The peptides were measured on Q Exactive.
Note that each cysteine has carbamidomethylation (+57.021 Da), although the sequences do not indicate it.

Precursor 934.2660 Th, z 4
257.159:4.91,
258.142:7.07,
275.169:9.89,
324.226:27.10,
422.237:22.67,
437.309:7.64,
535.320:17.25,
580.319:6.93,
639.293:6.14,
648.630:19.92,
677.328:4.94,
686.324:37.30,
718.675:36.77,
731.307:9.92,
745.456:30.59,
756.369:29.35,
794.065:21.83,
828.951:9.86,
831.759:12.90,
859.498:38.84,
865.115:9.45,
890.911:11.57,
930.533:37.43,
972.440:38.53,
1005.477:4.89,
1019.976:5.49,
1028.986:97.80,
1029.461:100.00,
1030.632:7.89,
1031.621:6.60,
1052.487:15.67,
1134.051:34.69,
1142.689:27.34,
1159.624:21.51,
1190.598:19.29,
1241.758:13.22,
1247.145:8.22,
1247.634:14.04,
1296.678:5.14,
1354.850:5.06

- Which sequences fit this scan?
  CERGLDHAIPHYVTMYLPLLLVLVANPILFQK (confidence 0.99)

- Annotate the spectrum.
  1028.986 [b17^2], 859.498 [y7], 972.440 [b16^2], 930.533 [y8], 686.324 [b17^3], 718.675 [b18^3], 1134.051 [b19^2], 745.456 [y6], 756.369 [b19^3], 1142.689 [y10], 324.226 [int LPL], 422.237 [y3], 794.065 [b20^3], 648.630 [b16^3], 1190.598 [b20^2], 535.320 [y4], 1052.487 [b9], 1247.634 [b21^2+i], 1241.758 [y11], 831.759 [b21^3], 890.911 [b15^2], 731.307 [b6], 275.169 [y2], 1247.145 [b21^2], 437.309 [int LPLL], 258.142 [y2-17], 1019.976 [b17-18^2], 1296.678 [b22^2], 257.159 [y2-18]

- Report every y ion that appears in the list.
  y2, y3, y4, y6, y7, y8, y10 and y11.

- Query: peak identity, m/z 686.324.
  m/z 686.324 is labelled b17^3, which refers to the first 17 residues (CERGLDHAIPHYVTMYL), charge 3+.

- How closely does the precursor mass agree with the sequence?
  The calculated m/z equals 934.2636; accordingly, the error equals +2.6 ppm.

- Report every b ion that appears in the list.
  b6, b9, b15, b16, b17, b18, b19, b20, b21 and b22.